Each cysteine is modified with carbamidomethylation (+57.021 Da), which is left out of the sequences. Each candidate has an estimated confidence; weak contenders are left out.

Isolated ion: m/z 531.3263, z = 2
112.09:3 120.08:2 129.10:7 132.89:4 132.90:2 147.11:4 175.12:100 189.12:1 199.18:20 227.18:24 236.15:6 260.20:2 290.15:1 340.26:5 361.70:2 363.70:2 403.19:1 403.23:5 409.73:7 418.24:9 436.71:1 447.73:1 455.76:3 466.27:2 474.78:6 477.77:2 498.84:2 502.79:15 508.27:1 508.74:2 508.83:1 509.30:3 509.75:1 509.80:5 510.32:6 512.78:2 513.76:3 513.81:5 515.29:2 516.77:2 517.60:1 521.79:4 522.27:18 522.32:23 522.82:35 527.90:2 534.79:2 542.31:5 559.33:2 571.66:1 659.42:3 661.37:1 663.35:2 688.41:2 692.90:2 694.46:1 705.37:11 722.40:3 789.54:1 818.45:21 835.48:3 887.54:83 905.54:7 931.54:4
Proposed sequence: LLLYRLDR 0.99
Measured neutral mass: 1060.638 Da
Residues whose order the peaks leave open: none
Fragment assignments: 112.09 is imm. R-NH3, 175.12 is y1, 199.18 is a2, 227.18 is b2, 290.15 is y2, 340.26 is b3, 361.70 is y5^2, 403.23 is y3, 409.73 is y6-NH3^2, 418.24 is y6^2, 466.27 is y7-NH3^2, 474.78 is y7^2, 522.32 is parent-H2O^2, 522.82 is parent-NH3^2, 542.31 is y4-NH3, 559.33 is y4, 659.42 is b5, 705.37 is y5-NH3, 722.40 is y5, 818.45 is y6-NH3, 835.48 is y6, 887.54 is b7, 931.54 is y7-NH3

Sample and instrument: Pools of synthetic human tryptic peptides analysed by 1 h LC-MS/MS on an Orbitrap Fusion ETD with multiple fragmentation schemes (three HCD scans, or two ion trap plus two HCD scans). Method used for fragmentation: HCD. Material: synthetic peptides.